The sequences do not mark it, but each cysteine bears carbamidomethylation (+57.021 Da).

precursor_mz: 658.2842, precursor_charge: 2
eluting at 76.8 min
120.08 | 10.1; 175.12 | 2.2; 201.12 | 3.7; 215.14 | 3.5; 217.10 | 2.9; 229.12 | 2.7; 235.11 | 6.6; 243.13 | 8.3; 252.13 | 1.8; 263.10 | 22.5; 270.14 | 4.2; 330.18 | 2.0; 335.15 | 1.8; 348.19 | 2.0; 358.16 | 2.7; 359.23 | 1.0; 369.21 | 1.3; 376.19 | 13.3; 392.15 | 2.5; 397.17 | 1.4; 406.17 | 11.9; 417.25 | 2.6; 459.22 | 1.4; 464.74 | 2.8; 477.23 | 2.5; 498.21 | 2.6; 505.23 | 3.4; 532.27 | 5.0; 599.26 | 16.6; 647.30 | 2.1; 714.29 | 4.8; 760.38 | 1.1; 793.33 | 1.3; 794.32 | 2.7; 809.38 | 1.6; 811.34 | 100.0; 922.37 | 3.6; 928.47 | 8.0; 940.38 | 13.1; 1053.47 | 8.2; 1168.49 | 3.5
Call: FDLEPDTYCR (confidence 99%)
Mods: only the fixed ones
Theoretical neutral mass: 1314.5551 Da
Precursor mass error: -0.9 ppm
Share of listed intensity explained: 86%
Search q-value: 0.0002
Protein match: Procollagen C-endopeptidase enhancer 1 (PCOLCE, Q15113)
Residues: 205-214
Species: Homo sapiens
Order taken from the database: none
Labelled peaks:
| m/z | ion |
|---|---|
| 120.08 | F immonium |
| 175.12 | y1 |
| 201.12 | internal DL-CO |
| 215.14 | internal LE-CO |
| 229.12 | internal DL |
| 235.11 | a2 |
| 243.13 | internal LE |
| 263.10 | b2 |
| 335.15 | y2 |
| 348.19 | a3 |
| 358.16 | internal DLE |
| 376.19 | b3 |
| 397.17 | y6-H2O²⁺ |
| 406.17 | y6²⁺ |
| 477.23 | a4 |
| 498.21 | y3 |
| 505.23 | b4 |
| 599.26 | y4 |
| 714.29 | y5 |
| 793.33 | y6-H2O |
| 794.32 | y6-NH3 |
| 811.34 | y6 |
| 922.37 | y7-H2O |
| 940.38 | y7 |
| 1053.47 | y8 |
| 1168.49 | y9 |

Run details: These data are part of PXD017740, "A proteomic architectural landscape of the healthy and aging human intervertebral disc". The sample was prepared from Homo sapiens. The sample: material: intervertebral disc; extract: 4M guanidine hydrochloride extract, tryptic peptides; fraction: high pH reversed-phase fraction 2. Protein digestion was performed with trypsin. Spectra from Orbitrap Fusion Lumos, fragmentation method HCD.